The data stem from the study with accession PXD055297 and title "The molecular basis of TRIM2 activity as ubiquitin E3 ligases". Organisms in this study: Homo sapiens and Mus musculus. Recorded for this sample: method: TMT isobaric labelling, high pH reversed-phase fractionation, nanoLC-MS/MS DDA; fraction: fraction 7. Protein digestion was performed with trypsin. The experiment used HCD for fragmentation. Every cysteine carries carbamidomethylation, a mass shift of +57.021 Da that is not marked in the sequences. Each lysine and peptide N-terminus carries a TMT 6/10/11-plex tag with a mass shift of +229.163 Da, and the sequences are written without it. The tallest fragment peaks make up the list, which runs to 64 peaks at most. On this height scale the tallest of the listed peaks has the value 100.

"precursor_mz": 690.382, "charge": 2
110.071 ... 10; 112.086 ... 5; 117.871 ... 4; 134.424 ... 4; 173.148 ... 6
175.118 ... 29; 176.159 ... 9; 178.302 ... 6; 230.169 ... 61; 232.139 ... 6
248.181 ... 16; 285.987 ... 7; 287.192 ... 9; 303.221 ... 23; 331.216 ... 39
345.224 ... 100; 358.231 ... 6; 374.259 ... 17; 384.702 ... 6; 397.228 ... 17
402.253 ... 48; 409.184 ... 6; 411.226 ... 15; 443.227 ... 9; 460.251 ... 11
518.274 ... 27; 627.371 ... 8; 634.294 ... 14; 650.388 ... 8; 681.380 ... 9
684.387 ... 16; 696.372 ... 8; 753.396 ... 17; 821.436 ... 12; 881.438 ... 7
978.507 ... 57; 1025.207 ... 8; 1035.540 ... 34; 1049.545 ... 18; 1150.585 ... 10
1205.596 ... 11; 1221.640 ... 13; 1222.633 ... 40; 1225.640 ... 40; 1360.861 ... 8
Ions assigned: 175.12 [y1]; 232.14 [y2]; 345.22 [y3]; 460.25 [y4]; 696.37 [y6]; 753.40 [y7]; 978.51 [y9]; 1049.55 [y10]; 331.22 [b1]; 402.25 [b2]; 627.37 [b4]; 684.39 [b5]; 821.44 [b6]; 411.23 [b6²⁺]; 1035.54 [b8]; 518.27 [b8²⁺]; 443.23 [y4-NH3]; 303.22 [a1]; 374.26 [a2]; 681.38 [precursor-H2O²⁺]; 409.18 [int. GHVD]; 634.29 [int. PQGHVD]; 110.07 [Imm-H]; 112.09 [Imm-R-NH3]; 230.17 [cleaved tag]
Top candidate: TAPQGHVDLGR
Estimated confidence: 0.99
Other contenders: none
Modifications: only the fixed ones
Formula: C56[13C]4H99N18[15N]O18
Calculated monoisotopic mass: 1378.7520 Da
Bond coverage: 9 of 10
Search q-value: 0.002
Specificity: one end was not made by the enzyme
Order taken from the database: P3-Q4